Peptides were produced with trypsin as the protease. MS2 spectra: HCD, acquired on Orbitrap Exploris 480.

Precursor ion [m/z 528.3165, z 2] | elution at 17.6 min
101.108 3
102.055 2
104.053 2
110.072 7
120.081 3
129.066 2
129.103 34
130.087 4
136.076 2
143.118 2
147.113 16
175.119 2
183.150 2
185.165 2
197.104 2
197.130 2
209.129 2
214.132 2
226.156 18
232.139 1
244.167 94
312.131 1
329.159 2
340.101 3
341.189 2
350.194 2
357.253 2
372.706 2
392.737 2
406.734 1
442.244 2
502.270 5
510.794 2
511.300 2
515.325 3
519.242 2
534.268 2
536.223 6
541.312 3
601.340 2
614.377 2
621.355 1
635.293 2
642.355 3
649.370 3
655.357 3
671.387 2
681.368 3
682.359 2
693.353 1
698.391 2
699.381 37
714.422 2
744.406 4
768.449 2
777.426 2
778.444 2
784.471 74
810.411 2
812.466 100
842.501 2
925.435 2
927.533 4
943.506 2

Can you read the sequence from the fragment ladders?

Precursor at m/z 528.3165 and 2+, hence neutral mass 1054.618 Da.

Reading from the C-terminal end, the y series starts at water plus a proton (19.018):
y1 147.113: +128.095 = K
y2 244.167: +97.054 = P
y3 357.253: +113.086 = L/I
y5 515.325: +158.072 = perhaps A + S, or G + T (order unknown)
y 842.501: +327.176 = a gap, not read here
MH+ exceeds the last y ion by 213.12, corresponding to perhaps G + R, or N + V (order unknown)

b ions in order from the N-terminus, measured from a proton (1.007):
b2 214.132: +213.125 = perhaps G + R, or N + V (order unknown)
b3 329.159: +115.027 = D
b4 442.244: +113.085 = L/I
b5 541.312: +99.068 = V
b6 642.355: +101.043 = T
b7 699.381: +57.026 = G
b8 812.466: +113.085 = L/I
Gap between the last b ion and the whole peptide (MH+, less water): 225.15 = perhaps K + P (order unknown)

From these steps alone: <213.125>DLVTGLPK. L stands for leucine or isoleucine, which have the same mass.

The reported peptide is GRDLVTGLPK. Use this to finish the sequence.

213.125: GR, 213.123 by calculation
Whole peptide: calculated 1054.613 Da, measured 1054.618.

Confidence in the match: 99%
Marked peaks: y1 at 147.113, y2 at 244.167, y3 at 357.253, y5 at 515.325, y8 at 842.501, b2 at 214.132, b3 at 329.159, b4 at 442.244, b5 at 541.312, b6 at 642.355, b7 at 699.381, b7²⁺ at 350.194, b8 at 812.466, b8²⁺ at 406.734, y1-H2O at 129.103, y1-NH3 at 130.087, y2-H2O at 226.156, b2-NH3 at 197.104, b3-NH3 at 312.131, b7-H2O at 681.368, b7-NH3 at 682.359, b7-H2O²⁺ at 341.189, a7 at 671.387, a8 at 784.471, imm K at 101.108